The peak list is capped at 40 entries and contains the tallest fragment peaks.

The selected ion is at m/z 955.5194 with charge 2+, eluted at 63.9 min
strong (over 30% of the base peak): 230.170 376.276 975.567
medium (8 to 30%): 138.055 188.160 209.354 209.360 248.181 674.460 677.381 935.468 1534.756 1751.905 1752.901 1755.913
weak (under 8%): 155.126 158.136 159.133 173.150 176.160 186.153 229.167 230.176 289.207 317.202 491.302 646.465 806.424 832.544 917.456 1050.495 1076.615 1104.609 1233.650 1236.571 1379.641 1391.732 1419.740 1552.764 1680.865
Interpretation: [TMT6plex]-SK[TMT6plex]WDEEWDK[TMT6plex] (prob. 99%)
PTMs: a TMT 6/10/11-plex tag on the N-terminus, a TMT 6/10/11-plex tag on K2 and a TMT 6/10/11-plex tag on K9; Molecular formula: C79[13C]12H135N16[15N]3O25; Monoisotopic mass: 1909.0190 Da; Mass error: +2.7 ppm; Backbone bonds with an ion: 8 of 8; Neutral mass: 1909.024 Da; Stretches of unproven order: none
Labelled peaks:
mz,ion
230.17,cleaved tag
376.28,y1
975.57,b4
1534.76,b8
935.47,y5
677.38,y3
674.46,b2
1233.65,b6
491.30,y2
1104.61,b5
646.47,a2
1050.50,y6
1076.62,a5
1236.57,y7
917.46,y5-18
289.21,a1
806.42,y4
832.54,a3
1419.74,b7
317.20,b1
1391.73,a7

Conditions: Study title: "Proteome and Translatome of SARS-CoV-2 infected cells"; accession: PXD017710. organism=Homo sapiens. The sample: run type: fraction series; material: cells; fraction: 4. Peptides were produced with trypsin as the protease. Fragment spectra were generated by HCD and measured on Q Exactive HF.